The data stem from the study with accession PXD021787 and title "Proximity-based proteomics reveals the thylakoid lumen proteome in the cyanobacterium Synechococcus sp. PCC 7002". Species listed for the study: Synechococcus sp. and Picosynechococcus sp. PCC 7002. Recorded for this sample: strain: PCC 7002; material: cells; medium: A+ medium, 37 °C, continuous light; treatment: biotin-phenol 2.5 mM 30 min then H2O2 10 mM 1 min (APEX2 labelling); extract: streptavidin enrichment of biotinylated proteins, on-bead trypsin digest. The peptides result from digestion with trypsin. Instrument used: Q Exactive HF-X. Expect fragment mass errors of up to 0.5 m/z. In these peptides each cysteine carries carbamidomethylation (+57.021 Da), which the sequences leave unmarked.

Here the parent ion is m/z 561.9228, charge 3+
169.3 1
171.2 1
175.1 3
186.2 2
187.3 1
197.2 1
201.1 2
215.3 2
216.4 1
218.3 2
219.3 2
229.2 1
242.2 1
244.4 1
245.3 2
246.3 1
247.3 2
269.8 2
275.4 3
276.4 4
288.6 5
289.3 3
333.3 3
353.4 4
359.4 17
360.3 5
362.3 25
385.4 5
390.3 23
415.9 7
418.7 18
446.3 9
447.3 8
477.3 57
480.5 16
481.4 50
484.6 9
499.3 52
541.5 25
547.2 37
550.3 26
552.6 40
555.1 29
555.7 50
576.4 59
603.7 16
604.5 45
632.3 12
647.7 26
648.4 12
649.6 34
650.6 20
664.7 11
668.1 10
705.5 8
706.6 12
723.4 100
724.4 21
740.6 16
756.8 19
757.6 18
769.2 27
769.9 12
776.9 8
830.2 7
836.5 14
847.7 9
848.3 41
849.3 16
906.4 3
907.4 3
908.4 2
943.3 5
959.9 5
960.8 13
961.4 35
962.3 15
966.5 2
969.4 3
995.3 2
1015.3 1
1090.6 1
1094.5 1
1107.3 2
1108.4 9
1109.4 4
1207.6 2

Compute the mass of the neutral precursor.
Subtract 1.00728 from the m/z and multiply the result by 3: 1682.747 Da.

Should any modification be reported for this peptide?
No, none to report.

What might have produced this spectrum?
1) GCDIDASEIFVSDGAK (confidence 99%)

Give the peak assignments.
m/z 288.6: y(6) 2+
m/z 362.3: y(7) 2+
m/z 390.3: y(4)
m/z 415.9: b(8)-H2O 2+
m/z 418.7: y(8) 2+
m/z 446.3: b(4)
m/z 477.3: y(5)
m/z 481.4: b(9) 2+
m/z 555.1: b(10) 2+
m/z 576.4: y(6)
m/z 604.5: b(11) 2+
m/z 632.3: b(6)
m/z 647.7: b(12) 2+
m/z 723.4: y(7)
m/z 724.4: y(7) M+1
m/z 769.2: b(15) 2+
m/z 836.5: y(8)
m/z 848.3: b(8)
m/z 849.3: b(8) M+1
m/z 961.4: b(9)
m/z 962.3: b(9) M+1
m/z 1108.4: b(10)
m/z 1109.4: b(10) M+1
m/z 1207.6: b(11)

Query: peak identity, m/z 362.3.
m/z 362.3 is due to y(7) 2+, that is, the last 7 residues (FVSDGAK), charge 2+.